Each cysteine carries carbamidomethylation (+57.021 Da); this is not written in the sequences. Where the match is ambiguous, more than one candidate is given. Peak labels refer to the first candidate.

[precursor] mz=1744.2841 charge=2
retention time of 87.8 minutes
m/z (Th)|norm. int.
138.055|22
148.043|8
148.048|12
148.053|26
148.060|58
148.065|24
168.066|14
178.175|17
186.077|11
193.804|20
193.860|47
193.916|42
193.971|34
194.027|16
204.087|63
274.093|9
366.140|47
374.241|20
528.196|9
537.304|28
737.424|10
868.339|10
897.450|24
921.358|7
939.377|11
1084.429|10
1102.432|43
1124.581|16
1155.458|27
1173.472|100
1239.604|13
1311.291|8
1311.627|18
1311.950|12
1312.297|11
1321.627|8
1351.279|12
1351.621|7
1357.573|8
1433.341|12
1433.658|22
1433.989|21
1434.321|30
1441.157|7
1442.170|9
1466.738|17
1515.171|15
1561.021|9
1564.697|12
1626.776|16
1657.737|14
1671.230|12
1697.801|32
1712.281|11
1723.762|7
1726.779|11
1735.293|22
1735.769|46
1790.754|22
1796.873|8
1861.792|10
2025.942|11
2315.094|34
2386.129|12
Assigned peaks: 374.241 y3 +NLK | 537.304 y4 +Y | 737.424 y6 +SI | 897.450 y7 +C | 1124.581 y9 +NI | 1239.604 y10 +D | 1466.738 y13 +GGL | 1626.776 y14 +C | 1697.801 y15 +A | 1796.873 y16 +V | 2315.094 y21 | 2386.129 y22 +A | 1441.157 y26²⁺ | 868.339 b7 | 939.377 b8 +A | 1102.432 b9 +Y | 1173.472 b10 +A | 1357.573 b12 +PS | 1790.754 b16 | 1861.792 b17 +A | 921.358 b8-H2O | 1084.429 b9-H2O | 1155.458 b10-H2O | 1712.281 p-CH4SO²⁺ | 1735.293 p-H2O²⁺ | 1735.769 p-NH3²⁺
Proposed peptide: SSWVM(+15.99)TCAYAPSGNYVACGGLDNICSIYNLK - 99%
Chemical formula: C150H227N39O49S4
Mass error: +5.3 ppm
Matched intensity: 43%
Bonds covered: 16 of 30
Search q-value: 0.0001
Precursor neutral mass: 3486.554 Da
Order not shown by the fragments: S1-M5, T6-C7, P11-S12, G13-Y15, G19-L21, N23-I24, S26-I27, N29-K31

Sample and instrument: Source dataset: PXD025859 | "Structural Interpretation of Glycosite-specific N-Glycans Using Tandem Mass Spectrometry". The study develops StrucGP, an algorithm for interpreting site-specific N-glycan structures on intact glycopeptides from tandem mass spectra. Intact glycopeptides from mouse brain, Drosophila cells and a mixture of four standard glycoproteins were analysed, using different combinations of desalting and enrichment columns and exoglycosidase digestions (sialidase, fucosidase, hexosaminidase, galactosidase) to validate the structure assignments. Recorded for this sample: organism: Mus musculus; material: brain; treatment: untreated; extract: MAX glycopeptide enrichment. The digesting enzyme was trypsin. Recorded with HCD fragmentation (instrument: Orbitrap Fusion Lumos).